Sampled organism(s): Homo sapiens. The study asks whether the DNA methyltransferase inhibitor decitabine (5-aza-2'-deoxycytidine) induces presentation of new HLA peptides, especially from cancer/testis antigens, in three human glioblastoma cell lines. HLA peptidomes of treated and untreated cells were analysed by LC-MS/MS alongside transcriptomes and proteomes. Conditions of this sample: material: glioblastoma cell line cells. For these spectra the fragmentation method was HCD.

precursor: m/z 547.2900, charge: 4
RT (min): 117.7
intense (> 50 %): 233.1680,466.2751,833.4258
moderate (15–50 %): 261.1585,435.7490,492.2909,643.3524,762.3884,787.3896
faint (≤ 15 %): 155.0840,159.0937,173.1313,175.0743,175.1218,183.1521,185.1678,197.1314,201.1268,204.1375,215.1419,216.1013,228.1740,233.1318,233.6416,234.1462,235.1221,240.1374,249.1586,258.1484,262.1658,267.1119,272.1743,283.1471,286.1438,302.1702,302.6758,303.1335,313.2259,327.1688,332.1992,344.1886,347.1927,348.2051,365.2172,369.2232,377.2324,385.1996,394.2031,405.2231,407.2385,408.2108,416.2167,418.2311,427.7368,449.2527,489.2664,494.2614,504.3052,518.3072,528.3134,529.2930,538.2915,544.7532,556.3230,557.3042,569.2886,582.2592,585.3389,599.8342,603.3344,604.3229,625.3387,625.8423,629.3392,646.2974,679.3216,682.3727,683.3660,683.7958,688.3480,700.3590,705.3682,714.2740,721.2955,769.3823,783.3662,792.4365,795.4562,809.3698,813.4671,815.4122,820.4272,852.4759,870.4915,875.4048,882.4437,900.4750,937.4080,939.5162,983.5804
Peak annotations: 175.1218: y1 +R | 272.1743: y2 +P | 369.2232: y3 +P | 466.2751: y4 +P | 233.6416: y4 2+ | 603.3344: y5 +H | 302.1702: y5 2+ | 813.4671: y7 +PI | 407.2385: y7 2+ | 870.4915: y8 +G | 435.7490: y8 2+ | 983.5804: y9 +L | 492.2909: y9 2+ | 556.3230: y10 2+ +Q | 599.8342: y11 2+ +S | 643.3524: y12 2+ +S | 313.2259: b3 +KLA | 528.3134: b5 +SQ | 585.3389: b6 +G | 700.3590: b7 +D | 787.3896: b8 +S | 394.2031: b8 2+ | 900.4750: b9 +I | 494.2614: b10 2+ +S | 449.2527: y4-NH3 | 820.4272: y16-H2O 2+ | 769.3823: b8-H2O | 385.1996: b8-H2O 2+ | 405.2231: internal GPIH | 234.1462: y4 2+ isotope
Top candidate: KLASQGDSISSQLGPIHPPPR picked at isotope +1 - probable
Modifications: none
Chemical formula: C95H157N29O30
Calculated monoisotopic mass: 2184.1651 Da
Explained intensity: 38%
Cleavages seen: 16 of 20
From protein: Far upstream element-binding protein 2 (KHSRP, Q92945)
Species: Homo sapiens